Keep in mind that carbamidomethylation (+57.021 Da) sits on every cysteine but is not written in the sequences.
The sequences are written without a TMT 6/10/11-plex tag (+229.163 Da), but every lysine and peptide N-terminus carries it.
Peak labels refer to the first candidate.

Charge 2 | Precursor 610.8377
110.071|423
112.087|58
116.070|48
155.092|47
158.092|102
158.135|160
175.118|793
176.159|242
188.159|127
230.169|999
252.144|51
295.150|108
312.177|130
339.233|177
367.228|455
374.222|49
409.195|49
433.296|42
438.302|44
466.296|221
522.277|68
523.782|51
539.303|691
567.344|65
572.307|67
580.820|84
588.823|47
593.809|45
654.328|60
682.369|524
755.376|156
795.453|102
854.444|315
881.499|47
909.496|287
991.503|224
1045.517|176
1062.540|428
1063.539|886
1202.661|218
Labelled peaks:
175.12 → y1 +R
312.18 → y2 +H
539.30 → y4 +LN
654.33 → y5 +D
755.38 → y6 +T
854.44 → y7 +V
367.23 → b1 +H
466.30 → b2 +V
567.34 → b3 +T
682.37 → b4 +D
795.45 → b5 +L
909.50 → b6 +N
523.78 → b7^2 +H
158.09 → y1-NH3
295.15 → y2-NH3
409.20 → y3-NH3
522.28 → y4-NH3
339.23 → a1
438.30 → a2
881.50 → a6
110.07 → imm H
112.09 → imm R-NH3
230.17 → whole tag
Top hit: HVTDLNHR
Match probability: 0.99
Modified residues: only the fixed ones; Error: -1.3 ppm; Intensity explained: 67%; Backbone bonds with an ion: 7 of 7; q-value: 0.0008; Protein's organism: Nematostella vectensis

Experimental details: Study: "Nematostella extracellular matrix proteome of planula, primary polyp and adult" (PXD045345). The biological source of the sample is Nematostella vectensis. Proteins were subjected to digestion with trypsin. Which instrument? Q Exactive.